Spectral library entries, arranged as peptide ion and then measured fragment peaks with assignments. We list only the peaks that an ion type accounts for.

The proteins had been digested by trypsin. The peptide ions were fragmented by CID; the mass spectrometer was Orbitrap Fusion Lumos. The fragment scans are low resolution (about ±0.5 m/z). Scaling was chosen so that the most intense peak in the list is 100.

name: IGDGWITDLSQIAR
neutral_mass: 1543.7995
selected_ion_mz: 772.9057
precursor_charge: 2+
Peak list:
903.28, 100 y8
1016.44, 71 y9
574.15, 30 y5
802.23, 26 y7
642.07, 23 b6
687.28, 21 y6
529.04, 19 b5
858.22, 10 b8
725.19, 10 b7-H2O
614.15, 9 a6
501.04, 9 a5
971.19, 9 b9
763.77, 8 precursor-H2O++
487.14, 8 y4
359.15, 6 y3
1370.58, 6 b13
1202.41, 5 y10
1299.50, 5 b12
1186.54, 5 b11
953.24, 5 b9-H2O
1259.53, 4 y11
624.17, 4 b6-H2O
511.00, 4 b5-H2O
1058.32, 4 b10
470.16, 3 y4-NH3
840.17, 3 b8-H2O
Match confidence: 0.99

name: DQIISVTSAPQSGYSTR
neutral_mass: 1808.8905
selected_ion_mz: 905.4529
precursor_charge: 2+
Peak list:
1154.43, 100 y11
895.26, 96 y8
1053.31, 64 y10
966.28, 60 y9
1340.66, 41 y13
470.11, 16 b4
357.09, 15 b3
1447.51, 15 b14
1253.53, 14 y12
915.18, 13 b9
582.99, 11 y5
727.10, 10 y14++
Match confidence: 0.99